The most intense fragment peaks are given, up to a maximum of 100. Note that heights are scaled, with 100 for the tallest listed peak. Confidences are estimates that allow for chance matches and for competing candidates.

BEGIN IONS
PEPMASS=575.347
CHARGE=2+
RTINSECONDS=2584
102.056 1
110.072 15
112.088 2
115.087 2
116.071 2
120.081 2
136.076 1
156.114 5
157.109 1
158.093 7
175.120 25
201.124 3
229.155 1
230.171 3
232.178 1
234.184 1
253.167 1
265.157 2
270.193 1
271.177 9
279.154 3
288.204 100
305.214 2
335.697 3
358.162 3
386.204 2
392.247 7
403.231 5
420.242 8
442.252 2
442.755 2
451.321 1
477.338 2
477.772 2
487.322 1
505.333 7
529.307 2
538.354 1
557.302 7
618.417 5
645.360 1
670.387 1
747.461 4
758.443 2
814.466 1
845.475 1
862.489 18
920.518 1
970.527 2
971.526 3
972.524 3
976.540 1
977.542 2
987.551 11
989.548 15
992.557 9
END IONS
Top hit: (tmtpro)-SILEDLR (prob. 65%); alternatively (tmtpro)-SLLEDIR (prob. 30%)
The sequence fits with Ile and with Leu.
Observed mass: 1148.679 Da
What each peak is (first sequence): 102.06: imm E, 112.09: imm R-NH3, 157.11: y1-H2O, 158.09: y1-NH3, 175.12: y1, 270.19: y2-H2O, 271.18: y2-NH3, 288.20: y2, 305.21: whole tag, 358.16: int LED, 386.20: y3-NH3, 392.25: b1, 403.23: y3, 477.34: a2, 487.32: b2-H2O, 505.33: b2, 618.42: b3, 645.36: y5, 747.46: b4, 758.44: y6, 862.49: b5

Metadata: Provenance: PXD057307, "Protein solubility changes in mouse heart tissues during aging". Source organism: Mus musculus. Recorded for this sample: material: heart tissue; fraction: 31. enzyme=trypsin. How were the spectra acquired? On Q Exactive HF, using HCD.